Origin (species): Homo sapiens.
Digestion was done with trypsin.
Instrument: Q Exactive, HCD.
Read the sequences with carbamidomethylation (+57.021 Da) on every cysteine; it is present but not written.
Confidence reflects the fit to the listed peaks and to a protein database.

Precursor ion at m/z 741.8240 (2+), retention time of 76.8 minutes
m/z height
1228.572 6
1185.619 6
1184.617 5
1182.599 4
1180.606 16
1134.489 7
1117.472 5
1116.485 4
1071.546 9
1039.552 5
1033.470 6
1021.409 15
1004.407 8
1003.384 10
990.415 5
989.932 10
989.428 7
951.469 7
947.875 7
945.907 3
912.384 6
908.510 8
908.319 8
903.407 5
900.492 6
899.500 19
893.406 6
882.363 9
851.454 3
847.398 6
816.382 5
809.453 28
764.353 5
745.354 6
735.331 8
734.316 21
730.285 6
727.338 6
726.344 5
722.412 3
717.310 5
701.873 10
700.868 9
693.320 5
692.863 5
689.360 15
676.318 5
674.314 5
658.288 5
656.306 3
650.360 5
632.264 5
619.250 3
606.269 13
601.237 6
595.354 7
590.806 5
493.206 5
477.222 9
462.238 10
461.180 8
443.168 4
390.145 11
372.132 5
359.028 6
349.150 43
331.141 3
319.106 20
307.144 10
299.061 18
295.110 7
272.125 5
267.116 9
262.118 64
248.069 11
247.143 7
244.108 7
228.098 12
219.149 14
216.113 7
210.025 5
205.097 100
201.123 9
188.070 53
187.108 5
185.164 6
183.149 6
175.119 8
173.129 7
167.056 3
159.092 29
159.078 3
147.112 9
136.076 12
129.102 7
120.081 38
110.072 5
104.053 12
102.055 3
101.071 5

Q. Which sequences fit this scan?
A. SCAAAGTECLISGW 99%

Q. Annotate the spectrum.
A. {"y1": 205.097, "y2": 262.118, "y3": 349.150, "y4": 462.238, "b2": 248.069, "b3": 319.106, "b4": 390.145, "b5": 461.180, "b7": 619.250, "b9": 908.319, "b10": 1021.409, "b11": 1134.489, "y2-H2O": 244.108, "y3-H2O": 331.141, "b4-H2O": 372.132, "b5-H2O": 443.168, "b7-H2O": 601.237, "b8-H2O": 730.285, "b11-H2O": 1116.485, "immonium E": 102.055, "immonium W": 159.092}

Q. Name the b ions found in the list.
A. b2, b3, b4, b5, b7, b9, b10 and b11.

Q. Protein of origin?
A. Trypsin (P00761, Sus scrofa), residues 116 to 129.

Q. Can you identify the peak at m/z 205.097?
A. The peak at m/z 205.097 is y1: the last residue (W), charge 1+.